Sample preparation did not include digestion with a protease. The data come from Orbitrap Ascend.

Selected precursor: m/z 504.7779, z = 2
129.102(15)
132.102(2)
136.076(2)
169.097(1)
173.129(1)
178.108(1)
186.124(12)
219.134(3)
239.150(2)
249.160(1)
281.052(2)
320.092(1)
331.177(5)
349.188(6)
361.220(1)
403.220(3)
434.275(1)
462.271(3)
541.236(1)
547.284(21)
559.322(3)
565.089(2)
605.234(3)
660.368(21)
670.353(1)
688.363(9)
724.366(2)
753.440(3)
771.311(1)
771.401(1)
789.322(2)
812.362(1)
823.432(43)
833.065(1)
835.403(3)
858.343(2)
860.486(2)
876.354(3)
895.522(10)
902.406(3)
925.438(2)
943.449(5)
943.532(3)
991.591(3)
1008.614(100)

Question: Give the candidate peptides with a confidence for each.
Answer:
  GKYIGERSV | 0.99

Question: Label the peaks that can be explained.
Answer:
| m/z | ion |
|---|---|
| 823.432 | y7 |
| 547.284 | y5 |
| 660.368 | y6 |
| 186.124 | b2 |
| 349.188 | b3 |
| 331.177 | b3-H2O |
| 462.271 | b4 |
| 136.076 | imm. Y |
| 434.275 | a4 |
| 169.097 | b2-NH3 |
| 361.220 | y3 |
Another precursor seems to contribute: DGM(ox)ERPSSL [z=2] - y1 132.102, y2 219.134, b3 320.092, y4 403.220, y5 559.322, b5 605.234, y6 688.363, b7 789.322, y7 835.403, b8 876.354